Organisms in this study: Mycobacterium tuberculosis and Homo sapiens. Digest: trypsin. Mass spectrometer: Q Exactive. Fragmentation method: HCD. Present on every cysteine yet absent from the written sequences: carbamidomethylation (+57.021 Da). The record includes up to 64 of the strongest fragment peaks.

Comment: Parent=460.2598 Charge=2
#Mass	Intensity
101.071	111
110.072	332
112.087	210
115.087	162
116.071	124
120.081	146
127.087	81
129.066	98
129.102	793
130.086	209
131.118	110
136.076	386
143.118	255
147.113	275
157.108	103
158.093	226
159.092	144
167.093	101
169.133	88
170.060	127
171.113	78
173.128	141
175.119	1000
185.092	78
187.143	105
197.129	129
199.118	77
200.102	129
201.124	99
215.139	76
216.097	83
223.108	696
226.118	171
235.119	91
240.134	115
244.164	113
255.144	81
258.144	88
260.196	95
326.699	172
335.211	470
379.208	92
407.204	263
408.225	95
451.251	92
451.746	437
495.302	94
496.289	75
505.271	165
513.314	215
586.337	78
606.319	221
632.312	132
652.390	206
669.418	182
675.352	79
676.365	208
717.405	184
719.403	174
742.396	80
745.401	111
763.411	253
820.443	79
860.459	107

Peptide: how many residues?
The peptide has 7 residues.

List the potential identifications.
RSYPQLR, high, 95%

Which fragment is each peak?
175.119	y1
513.314	y4
763.411	y6
407.204	b3
632.312	b5
745.401	b6
157.108	y1-H2O
158.093	y1-NH3
495.302	y4-H2O
496.289	y4-NH3
379.208	a3
717.405	a6
451.251	prec-H2O++
451.746	prec-NH3++
101.071	immonium Q
112.087	immonium R-NH3
136.076	immonium Y

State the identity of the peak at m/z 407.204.
That's b3 at m/z 407.204, in other words the first 3 residues (RSY), charge 1+.

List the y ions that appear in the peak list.
y1, y4 and y6.

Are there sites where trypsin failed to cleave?
Cleavage was missed after R1, for a total of 1.